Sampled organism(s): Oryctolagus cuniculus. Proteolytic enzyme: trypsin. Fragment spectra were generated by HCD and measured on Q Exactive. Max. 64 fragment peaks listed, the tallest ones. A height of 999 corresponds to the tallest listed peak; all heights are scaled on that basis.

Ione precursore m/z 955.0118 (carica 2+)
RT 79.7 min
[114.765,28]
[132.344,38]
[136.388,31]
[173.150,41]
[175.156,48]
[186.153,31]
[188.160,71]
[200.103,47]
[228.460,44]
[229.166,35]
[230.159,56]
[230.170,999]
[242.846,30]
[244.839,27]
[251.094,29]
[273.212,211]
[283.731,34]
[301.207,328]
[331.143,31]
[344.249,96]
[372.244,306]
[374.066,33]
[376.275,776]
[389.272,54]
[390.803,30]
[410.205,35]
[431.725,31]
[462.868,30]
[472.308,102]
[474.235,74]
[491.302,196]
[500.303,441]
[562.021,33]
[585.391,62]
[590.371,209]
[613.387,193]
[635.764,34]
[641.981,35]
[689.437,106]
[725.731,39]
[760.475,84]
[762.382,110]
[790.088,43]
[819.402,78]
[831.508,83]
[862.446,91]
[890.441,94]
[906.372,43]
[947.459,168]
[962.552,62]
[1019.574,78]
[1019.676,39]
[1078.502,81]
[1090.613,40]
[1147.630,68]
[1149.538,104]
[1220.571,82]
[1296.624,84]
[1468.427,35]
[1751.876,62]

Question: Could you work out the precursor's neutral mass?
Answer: 1908.009 Da, found by subtracting 1.00728 from the m/z and multiplying the difference by 2.

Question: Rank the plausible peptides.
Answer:
1. (+229.16)-AAQLC(+45.99)GAGMAAVVDK(+229.16) (0.99)

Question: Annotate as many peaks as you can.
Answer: 200.103: internal AQ; 230.170: intact tag; 273.212: a1; 301.207: b1; 331.143: internal AGMA; 344.249: a2; 372.244: b2; 376.275: y1; 472.308: a3; 491.302: y2; 500.303: b3; 585.391: a4; 590.371: y3; 613.387: b4; 689.437: y4; 760.475: y5; 762.382: b5; 819.402: b6; 831.508: y6; 862.446: a7; 890.441: b7; 947.459: b8; 962.552: y7; 1019.574: y8; 1078.502: b9; 1090.613: y9; 1147.630: y10; 1149.538: b10; 1220.571: b11; 1296.624: y11

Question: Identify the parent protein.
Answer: Hexokinase-2 (HK2, A0A5F9CVK2), residues 870 to 884 (shared; other genes: 1).

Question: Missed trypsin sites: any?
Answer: No missed sites.

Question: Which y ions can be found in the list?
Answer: y1, y2, y3, y4, y5, y6, y7, y8, y9, y10 and y11.